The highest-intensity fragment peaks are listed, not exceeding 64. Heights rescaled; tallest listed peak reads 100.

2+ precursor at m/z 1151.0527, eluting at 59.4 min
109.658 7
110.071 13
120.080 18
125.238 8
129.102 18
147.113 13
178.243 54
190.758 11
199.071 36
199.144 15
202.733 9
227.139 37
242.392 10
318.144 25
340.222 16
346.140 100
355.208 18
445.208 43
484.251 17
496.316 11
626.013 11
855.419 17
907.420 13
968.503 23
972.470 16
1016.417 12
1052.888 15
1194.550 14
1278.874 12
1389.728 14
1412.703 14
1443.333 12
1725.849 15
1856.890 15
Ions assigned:
147.11  y1 +K
355.21  y3 +HA
484.25  y4 +E
855.42  y7 +EEL
968.50  y8 +L
1725.85  y16
1856.89  y17 +M
199.07  b2 +[+26.0157]-DG
346.14  b3 +F
445.21  b4 +V
129.10  y1-H2O
318.14  a3
110.07  imm. H
120.08  imm. F
Peptide: [+26.0157]-DGFVMGEGAGC[+57.0215]LILEELEHAK
Probability correct: 40%
Next best: other, 60%
Neutral mass: 2300.091 Da

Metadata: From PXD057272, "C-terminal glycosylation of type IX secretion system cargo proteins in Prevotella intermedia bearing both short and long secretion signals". The sample was obtained from Prevotella intermedia ATCC 25611 = DSM 20706. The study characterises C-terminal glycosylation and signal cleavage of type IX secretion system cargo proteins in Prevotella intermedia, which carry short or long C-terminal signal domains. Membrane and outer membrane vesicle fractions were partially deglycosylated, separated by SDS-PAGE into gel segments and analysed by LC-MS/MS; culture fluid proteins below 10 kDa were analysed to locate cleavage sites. The sample: strain: ATCC 25611; medium: brain-heart infusion and tryptic soy broth with hemin, vitamin K and cysteine; time: 24 h growth. Enzyme used for proteolysis: trypsin. Which instrument? Orbitrap Fusion Lumos.